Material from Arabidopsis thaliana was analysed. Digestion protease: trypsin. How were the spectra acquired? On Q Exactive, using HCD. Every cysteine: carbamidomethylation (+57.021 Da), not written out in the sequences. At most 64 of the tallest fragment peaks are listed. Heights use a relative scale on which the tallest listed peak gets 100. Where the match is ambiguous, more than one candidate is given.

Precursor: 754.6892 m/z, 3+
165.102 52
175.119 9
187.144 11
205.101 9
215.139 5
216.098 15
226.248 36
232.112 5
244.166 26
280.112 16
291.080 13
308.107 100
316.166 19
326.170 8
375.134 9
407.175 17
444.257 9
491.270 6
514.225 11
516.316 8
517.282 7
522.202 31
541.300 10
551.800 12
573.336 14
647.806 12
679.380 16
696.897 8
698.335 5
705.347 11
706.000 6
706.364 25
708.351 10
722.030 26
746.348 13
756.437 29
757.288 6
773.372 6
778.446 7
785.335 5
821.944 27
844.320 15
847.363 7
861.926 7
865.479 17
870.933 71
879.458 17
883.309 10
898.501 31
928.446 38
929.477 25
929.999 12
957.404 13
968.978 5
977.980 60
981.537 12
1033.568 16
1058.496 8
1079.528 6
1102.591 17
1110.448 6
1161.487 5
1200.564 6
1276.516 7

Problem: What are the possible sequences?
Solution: {"FCVDPVESKS[+79.9663]PASVYSGKPK": "firm"}

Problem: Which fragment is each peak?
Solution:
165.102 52 unknown
175.119 9 unknown
187.144 11 unknown
205.101 9 unknown
215.139 5 unknown
216.098 15 unknown
226.248 36 unknown
232.112 5 unknown
244.166 26 y2
280.112 16 a2
291.080 13 unknown
308.107 100 b2
316.166 19 unknown
326.170 8 int. PVE
375.134 9 int. CVD
407.175 17 b3
444.257 9 unknown
491.270 6 unknown
514.225 11 unknown
516.316 8 y5
517.282 7 unknown
522.202 31 b4
541.300 10 int. PVESK
551.800 12 y11-H3PO4++
573.336 14 unknown
647.806 12 unknown
679.380 16 y6
696.897 8 unknown
698.335 5 unknown
705.347 11 unknown
706.000 6 unknown
706.364 25 unknown
708.351 10 y13++
722.030 26 prec-H3PO4+++
746.348 13 unknown
756.437 29 unknown
757.288 6 unknown
773.372 6 unknown
778.446 7 y7
785.335 5 unknown
821.944 27 y16-H3PO4++
844.320 15 unknown
847.363 7 b7
861.926 7 y16-H2O++
865.479 17 y8
870.933 71 y16++
879.458 17 y17-H3PO4++
883.309 10 unknown
898.501 31 unknown
928.446 38 y17++
929.477 25 unknown
929.999 12 unknown
957.404 13 unknown
968.978 5 y18-H2O++
977.980 60 y18++
981.537 12 unknown
1033.568 16 y10
1058.496 8 unknown
1079.528 6 unknown
1102.591 17 y11-H3PO4
1110.448 6 unknown
1161.487 5 unknown
1200.564 6 y11
1276.516 7 unknown

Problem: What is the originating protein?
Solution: MACPF domain-containing protein NSL1 (NSL1, Q9SGN6), residues 219 to 238.

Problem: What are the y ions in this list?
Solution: y2, y5, y6, y7, y8, y10, y11, y13, y16, y17 and y18.